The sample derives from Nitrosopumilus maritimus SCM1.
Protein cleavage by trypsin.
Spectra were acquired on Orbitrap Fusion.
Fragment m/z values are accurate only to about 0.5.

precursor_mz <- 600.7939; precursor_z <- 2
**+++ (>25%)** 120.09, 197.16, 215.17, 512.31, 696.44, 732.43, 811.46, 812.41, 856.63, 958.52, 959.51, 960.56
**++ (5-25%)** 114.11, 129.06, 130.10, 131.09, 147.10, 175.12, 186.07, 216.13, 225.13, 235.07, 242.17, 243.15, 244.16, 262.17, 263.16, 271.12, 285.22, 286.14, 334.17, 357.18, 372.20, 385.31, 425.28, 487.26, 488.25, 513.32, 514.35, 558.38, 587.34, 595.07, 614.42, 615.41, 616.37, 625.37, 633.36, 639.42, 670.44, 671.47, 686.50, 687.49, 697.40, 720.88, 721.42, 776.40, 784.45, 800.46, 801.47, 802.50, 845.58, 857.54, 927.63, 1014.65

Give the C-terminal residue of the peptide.
Lysine (K).

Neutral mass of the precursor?
1199.573 Da, obtained as 2 × (m/z − 1.00728).

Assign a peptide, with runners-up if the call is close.
EIFDAISYDK
Conf.: confident

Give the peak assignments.
- a_2, 215.17
- y_8, 958.52
- y_4, 512.31
- immonium F, 120.09
- y_7, 811.46
- y_6, 696.44
- y_8 isotope, 959.51
- y_7 isotope, 812.41
- y_5, 625.37
- b_4-H2O, 487.26
- b_2, 243.15
- b_2-H2O, 225.13
- y_2, 262.17
- b_6-H2O, 671.47
- y_3, 425.28
- y_4 isotope, 513.32
- y_1, 147.10
- y_6 isotope, 697.40
- b_5-H2O, 558.38
- b_7, 776.40
- b_3-H2O, 372.20